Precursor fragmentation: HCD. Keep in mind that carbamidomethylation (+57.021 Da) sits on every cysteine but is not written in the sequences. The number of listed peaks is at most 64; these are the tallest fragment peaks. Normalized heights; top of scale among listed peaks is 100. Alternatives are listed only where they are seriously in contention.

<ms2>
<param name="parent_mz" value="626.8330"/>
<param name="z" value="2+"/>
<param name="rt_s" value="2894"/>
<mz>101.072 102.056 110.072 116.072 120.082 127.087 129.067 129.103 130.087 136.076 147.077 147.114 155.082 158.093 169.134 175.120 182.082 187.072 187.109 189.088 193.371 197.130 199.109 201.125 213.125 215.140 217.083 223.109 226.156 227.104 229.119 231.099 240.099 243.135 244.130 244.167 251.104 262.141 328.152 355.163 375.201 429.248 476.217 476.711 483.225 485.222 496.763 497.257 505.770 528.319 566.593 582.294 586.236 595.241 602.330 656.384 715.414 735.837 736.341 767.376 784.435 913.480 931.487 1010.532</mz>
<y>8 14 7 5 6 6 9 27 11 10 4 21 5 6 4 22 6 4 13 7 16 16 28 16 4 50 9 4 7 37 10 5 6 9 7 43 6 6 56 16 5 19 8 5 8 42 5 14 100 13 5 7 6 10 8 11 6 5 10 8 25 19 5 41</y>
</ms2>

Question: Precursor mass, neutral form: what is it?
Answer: First m/z − 1.00728, then × 2: 1251.651 Da.

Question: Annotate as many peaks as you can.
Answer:
- 147.11: y1
- 244.17: y2
- 429.25: y4
- 528.32: y5
- 784.44: y7
- 913.48: y8
- 1010.53: y9
- 505.77: y9++
- 243.14: b2
- 129.10: y1-H2O
- 130.09: y1-NH3
- 226.16: y2-H2O
- 496.76: y9-H2O++
- 497.26: y9-NH3++
- 102.06: a1
- 215.14: a2
- 199.11: internal PE-CO
- 227.10: internal PE
- 355.16: internal PEQ
- 483.23: internal PEQQ
- 582.29: internal PEQQV
- 101.07: Imm-Q

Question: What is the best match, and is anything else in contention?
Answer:
1. ELPEQQVGQPK (high, 99%)

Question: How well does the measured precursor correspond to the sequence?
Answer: The theoretical m/z is 626.8302, which gives an error of +4.4 ppm.